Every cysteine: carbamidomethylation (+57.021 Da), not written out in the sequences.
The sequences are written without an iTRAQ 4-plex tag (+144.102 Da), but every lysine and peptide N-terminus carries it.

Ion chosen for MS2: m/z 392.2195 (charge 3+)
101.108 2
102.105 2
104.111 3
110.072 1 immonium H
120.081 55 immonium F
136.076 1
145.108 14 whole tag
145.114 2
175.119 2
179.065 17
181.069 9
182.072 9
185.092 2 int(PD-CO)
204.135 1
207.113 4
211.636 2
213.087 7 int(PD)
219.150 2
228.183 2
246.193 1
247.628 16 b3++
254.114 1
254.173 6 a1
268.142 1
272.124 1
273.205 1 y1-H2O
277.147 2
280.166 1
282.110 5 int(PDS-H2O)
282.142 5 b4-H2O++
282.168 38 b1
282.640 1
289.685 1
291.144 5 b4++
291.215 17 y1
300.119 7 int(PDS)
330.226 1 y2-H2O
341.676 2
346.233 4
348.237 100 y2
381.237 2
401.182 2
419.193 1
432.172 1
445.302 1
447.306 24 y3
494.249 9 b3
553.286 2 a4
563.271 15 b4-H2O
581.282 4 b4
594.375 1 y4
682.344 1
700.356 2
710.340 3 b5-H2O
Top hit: HPDSFVGK (99%)
Theoretical neutral mass: 1173.6386 Da | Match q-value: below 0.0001 | Protein: Flavin-containing monooxygenase (Gm4846, B2RWH8) | Species: Mus musculus | Neutral mass: 1173.637 Da

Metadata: The origin of the sample is Mus musculus. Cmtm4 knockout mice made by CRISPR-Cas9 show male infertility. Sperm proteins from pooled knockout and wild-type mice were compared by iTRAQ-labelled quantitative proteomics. Conditions of this sample: material: sperm; itraq mix: Cmtm4 knockout and wild type. Peptides were produced with trypsin as the protease. Data were collected on Q Exactive.